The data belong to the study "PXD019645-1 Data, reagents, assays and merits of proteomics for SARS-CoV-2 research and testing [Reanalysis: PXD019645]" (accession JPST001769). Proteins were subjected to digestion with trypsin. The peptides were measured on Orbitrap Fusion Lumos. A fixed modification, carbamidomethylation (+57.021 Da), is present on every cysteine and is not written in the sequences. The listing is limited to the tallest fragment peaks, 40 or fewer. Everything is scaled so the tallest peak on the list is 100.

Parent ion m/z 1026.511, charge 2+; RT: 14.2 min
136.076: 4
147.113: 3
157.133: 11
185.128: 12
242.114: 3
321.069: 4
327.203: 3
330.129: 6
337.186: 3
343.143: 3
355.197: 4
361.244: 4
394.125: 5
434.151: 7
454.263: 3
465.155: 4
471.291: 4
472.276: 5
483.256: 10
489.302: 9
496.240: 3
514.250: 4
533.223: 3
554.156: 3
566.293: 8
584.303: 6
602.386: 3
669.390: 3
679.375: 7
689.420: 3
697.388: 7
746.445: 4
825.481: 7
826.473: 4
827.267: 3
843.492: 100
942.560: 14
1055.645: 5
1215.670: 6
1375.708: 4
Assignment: ALVDDYCCLVPGSIQTLK (prob. 99%)
Mods: only the fixed ones
Formula: C89H146N22O29S2
Theoretical neutral mass: 2051.0067 Da
Explained intensity: 86%
Backbone bonds with an ion: 13 of 17
Measured neutral mass: 2051.007 Da
Order not fixed by the main ion series: A1-L2, V3-D5, T16-L17
Annotated peaks: 136.076 = imm(Y) | 147.113 = y1 | 157.133 = a2 | 185.128 = b2 | 242.114 = int. PGS | 321.069 = int. CC | 330.129 = int. VDD | 355.197 = int. PGSI | 361.244 = y3 | 394.125 = int. DDY | 434.151 = int. CCL | 471.291 = y4-H2O | 472.276 = y4-NH3 | 483.256 = int. PGSIQ | 489.302 = y4 | 496.240 = b5-H2O | 514.250 = b5 | 533.223 = int. CCLV | 554.156 = int. DDYC | 584.303 = int. PGSIQT | 602.386 = y5 | 689.420 = y6 | 746.445 = y7 | 825.481 = y8-H2O | 826.473 = y8-NH3 | 843.492 = y8 | 942.560 = y9 | 1055.645 = y10 | 1215.670 = y11 | 1375.708 = y12